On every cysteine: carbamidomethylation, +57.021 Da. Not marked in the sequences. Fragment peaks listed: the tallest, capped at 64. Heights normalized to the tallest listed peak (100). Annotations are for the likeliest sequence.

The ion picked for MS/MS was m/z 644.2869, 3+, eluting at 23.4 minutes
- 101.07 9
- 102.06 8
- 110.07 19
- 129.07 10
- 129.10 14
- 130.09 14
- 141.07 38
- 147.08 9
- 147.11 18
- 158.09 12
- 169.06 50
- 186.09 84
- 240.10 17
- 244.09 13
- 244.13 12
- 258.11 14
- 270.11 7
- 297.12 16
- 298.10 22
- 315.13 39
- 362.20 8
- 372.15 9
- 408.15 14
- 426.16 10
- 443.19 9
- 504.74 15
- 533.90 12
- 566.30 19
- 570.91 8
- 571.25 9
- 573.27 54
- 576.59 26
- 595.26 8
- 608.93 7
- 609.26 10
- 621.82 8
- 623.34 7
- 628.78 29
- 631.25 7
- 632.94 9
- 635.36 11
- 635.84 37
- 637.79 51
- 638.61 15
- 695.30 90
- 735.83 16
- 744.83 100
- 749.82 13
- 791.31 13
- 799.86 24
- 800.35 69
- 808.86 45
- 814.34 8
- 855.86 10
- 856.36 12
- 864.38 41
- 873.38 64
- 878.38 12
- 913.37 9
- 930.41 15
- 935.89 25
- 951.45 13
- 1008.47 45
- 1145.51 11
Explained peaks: 147.11 [y1]; 362.20 [y4]; 951.45 [y8]; 1008.47 [y9]; 504.74 [y9(2+)]; 573.27 [y10(2+)]; 637.79 [y11(2+)]; 695.30 [y12(2+)]; 744.83 [y13(2+)]; 808.86 [y14(2+)]; 873.38 [y15(2+)]; 930.41 [y16(2+)]; 186.09 [b2]; 315.13 [b3]; 443.19 [b4]; 129.10 [y1-H2O]; 130.09 [y1-NH3]; 628.78 [y11-H2O(2+)]; 735.83 [y13-H2O(2+)]; 799.86 [y14-H2O(2+)]; 800.35 [y14-NH3(2+)]; 864.38 [y15-H2O(2+)]; 169.06 [b2-NH3]; 297.12 [b3-H2O]; 298.10 [b3-NH3]; 426.16 [b4-NH3]; 158.09 [a2]; 638.61 [precursor-NH3(3+)]; 129.07 [internal GA]; 240.10 [internal EQ-H2O]; 244.09 [internal NE]; 258.11 [internal EQ]; 372.15 [internal NEQ]; 101.07 [Imm-Q]; 102.06 [Imm-E]; 110.07 [Imm-H]
Leading candidate: ANEQVDEHGCSWRSGAK, 99%
Theoretical neutral mass: 1929.8388 Da; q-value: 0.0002; Source protein: Leucine--tRNA ligase, mitochondrial (LARS2, Q15031); Organism: Homo sapiens; Observed mass: 1929.839 Da; Termini: one end was not made by the enzyme; Order not fixed by the main ion series: C10-R13, S14-A16

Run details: Derived from Homo sapiens. Experimental condition: material: brain; extract: sarkosyl-insoluble fraction; method: label-free LC-MS/MS, Q Exactive Plus. The protein sample was treated with trypsin for digestion. The method of fragmentation was HCD.